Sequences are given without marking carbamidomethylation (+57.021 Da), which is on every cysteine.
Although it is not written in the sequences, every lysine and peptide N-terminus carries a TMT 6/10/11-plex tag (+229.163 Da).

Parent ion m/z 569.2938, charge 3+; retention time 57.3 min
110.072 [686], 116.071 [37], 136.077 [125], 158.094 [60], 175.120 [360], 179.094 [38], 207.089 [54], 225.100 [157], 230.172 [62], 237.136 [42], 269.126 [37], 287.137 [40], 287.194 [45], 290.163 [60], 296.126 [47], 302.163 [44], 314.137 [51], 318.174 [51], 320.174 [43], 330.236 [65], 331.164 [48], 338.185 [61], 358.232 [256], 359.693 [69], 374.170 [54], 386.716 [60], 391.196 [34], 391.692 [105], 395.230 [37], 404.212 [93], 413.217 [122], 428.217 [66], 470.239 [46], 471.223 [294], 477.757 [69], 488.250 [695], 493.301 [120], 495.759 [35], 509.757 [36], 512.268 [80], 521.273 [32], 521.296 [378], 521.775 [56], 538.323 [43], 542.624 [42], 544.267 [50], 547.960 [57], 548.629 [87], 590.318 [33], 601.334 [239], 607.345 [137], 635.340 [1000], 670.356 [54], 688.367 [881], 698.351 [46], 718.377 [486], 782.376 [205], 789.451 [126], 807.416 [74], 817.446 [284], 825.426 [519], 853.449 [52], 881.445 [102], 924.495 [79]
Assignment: GAYNM[Oxidation]VHSIPSER (confident)
Mods: oxidation on M5
Molecular formula: C70[13C]4H117N20[15N]O23S
Calculated monoisotopic mass: 1704.8456 Da
Share of listed intensity explained: 86%
Backbone bonds with an ion: 11 of 12
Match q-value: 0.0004
Source protein: L-threonine dehydratase (ilvA, B8FYH6)
Order not shown by the fragments: S11-E12
Peak labels: 175.120 [y1 +R] | 391.196 [y3 +SE] | 488.250 [y4 +P] | 601.334 [y5 +I] | 688.367 [y6 +S] | 825.426 [y7 +H] | 413.217 [y7^2+] | 924.495 [y8 +V] | 287.194 [b1 +G] | 358.232 [b2 +A] | 521.296 [b3 +Y] | 635.340 [b4 +N] | 782.376 [b5 +M[Oxidation]] | 881.445 [b6 +V] | 509.757 [b7^2+ +H] | 158.094 [y1-NH3] | 287.137 [y2-NH3] | 374.170 [y3-NH3] | 470.239 [y4-H2O] | 471.223 [y4-NH3] | 670.356 [y6-H2O] | 807.416 [y7-H2O] | 404.212 [y7-H2O^2+] | 718.377 [b5-CH4SO] | 817.446 [b6-CH4SO] | 544.267 [b8-H2O^2+] | 330.236 [a2] | 493.301 [a3] | 607.345 [a4] | 853.449 [a6] | 547.960 [prec-CH4SO^3+] | 207.089 [internal-HS-H2O] | 225.100 [internal-HS] | 237.136 [internal-VH] | 296.126 [internal-PSE-H2O] | 314.137 [internal-PSE] | 320.174 [internal-HSI-H2O] | 338.185 [internal-HSI] | 110.072 [immonium H] | 136.077 [immonium Y] | 230.172 [intact tag]

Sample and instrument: The sample comes from Desulfitobacterium hafniense DCB-2. For digestion, trypsin was used. How were the spectra acquired? On Orbitrap Fusion Lumos, using HCD.